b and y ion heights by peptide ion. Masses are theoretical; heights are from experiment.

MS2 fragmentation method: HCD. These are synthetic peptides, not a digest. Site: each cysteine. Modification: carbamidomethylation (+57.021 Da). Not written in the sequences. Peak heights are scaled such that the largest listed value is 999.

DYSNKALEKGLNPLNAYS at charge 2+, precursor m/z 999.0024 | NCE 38
(269.113 | 470) <y2>
(279.098 | 999) <b2>
(366.130 | 353) <b3>
(454.193 | 29) <y4>
(480.173 | 147) <b4>
(525.267 | 88) <b9^2+>
(553.777 | 59) <b10^2+>
(608.267 | 176) <b5>
(610.320 | 88) <b11^2+>
(664.330 | 176) <y6>
(667.341 | 176) <b12^2+>
(679.305 | 823) <b6>
(715.867 | 88) <b13^2+>
(792.389 | 353) <b7>
(829.431 | 59) <b15^2+>
(921.431 | 206) <b8>
(1049.526 | 59) <b9>
(1076.573 | 59) <y10>
(1106.548 | 88) <b10>
(1219.632 | 88) <b11>
(1333.675 | 118) <b12>

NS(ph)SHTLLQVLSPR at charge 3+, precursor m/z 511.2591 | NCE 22
(175.119 | 10) <y1>
(236.648 | 80) <y4^2+>
(272.172 | 80) <y2>
(286.182 | 100) <y5^2+>
(350.211 | 110) <y6^2+>
(359.204 | 529) <y3>
(360.639 | 30) <b6^2+>
(406.753 | 40) <y7^2+>
(417.181 | 100) <b7^2+>
(472.288 | 999) <y4>
(481.211 | 579) <b8^2+>
(530.745 | 260) <b9^2+>
(571.356 | 739) <y5>
(587.287 | 40) <b10^2+>
(607.187 | 10) <b5>
(630.803 | 10) <b11^2+>
(699.415 | 210) <y6>
(709.364 | 20) <y12^2+>
(720.271 | 140) <b6>
(812.499 | 30) <y7>
(833.355 | 240) <b7>
(961.414 | 340) <b8>
(1060.482 | 80) <b9>

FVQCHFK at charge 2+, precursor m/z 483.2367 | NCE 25
(147.113 | 60) <y1>
(247.144 | 300) <b2>
(294.181 | 110) <y2>
(360.168 | 150) <y5^2+>
(375.203 | 50) <b3>
(409.703 | 260) <y6^2+>
(431.240 | 90) <y3>
(591.271 | 230) <y4>
(672.292 | 60) <b5>
(719.329 | 999) <y5>
(818.398 | 180) <y6>